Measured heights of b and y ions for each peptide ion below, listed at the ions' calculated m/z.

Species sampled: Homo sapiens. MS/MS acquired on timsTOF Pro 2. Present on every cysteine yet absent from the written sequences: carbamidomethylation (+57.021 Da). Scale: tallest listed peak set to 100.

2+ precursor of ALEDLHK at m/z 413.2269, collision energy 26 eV
1. mass:284.172 | ab:34 | id:y2
2. mass:429.198 | ab:22 | id:b4
3. mass:512.283 | ab:60 | id:y4
4. mass:641.325 | ab:100 | id:y5
5. mass:679.341 | ab:3 | id:b6
6. mass:754.409 | ab:27 | id:y6

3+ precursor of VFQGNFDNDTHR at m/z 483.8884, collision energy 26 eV
1. mass:247.144 | ab:47 | id:b2
2. mass:312.178 | ab:53 | id:y2
3. mass:321.651 | ab:34 | id:y5^2
4. mass:375.203 | ab:40 | id:b3
5. mass:379.165 | ab:47 | id:y6^2
6. mass:413.226 | ab:36 | id:y3
7. mass:432.224 | ab:35 | id:b4
8. mass:452.699 | ab:43 | id:y7^2
9. mass:509.720 | ab:26 | id:y8^2
10. mass:528.253 | ab:40 | id:y4
11. mass:538.231 | ab:89 | id:y9^2
12. mass:546.267 | ab:27 | id:b5
13. mass:602.260 | ab:53 | id:y10^2
14. mass:638.273 | ab:25 | id:b11^2
15. mass:642.295 | ab:75 | id:y5
16. mass:675.795 | ab:100 | id:y11^2
17. mass:757.322 | ab:48 | id:y6
18. mass:904.391 | ab:58 | id:y7
19. mass:1018.434 | ab:12 | id:y8
20. mass:1075.455 | ab:37 | id:y9

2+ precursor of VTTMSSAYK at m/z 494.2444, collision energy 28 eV
1. mass:302.171 | ab:20 | id:b3
2. mass:310.176 | ab:41 | id:y2
3. mass:381.213 | ab:19 | id:y3
4. mass:468.245 | ab:43 | id:y4
5. mass:555.277 | ab:65 | id:y5
6. mass:607.276 | ab:34 | id:b6
7. mass:686.318 | ab:34 | id:y6
8. mass:787.365 | ab:100 | id:y7
9. mass:888.413 | ab:93 | id:y8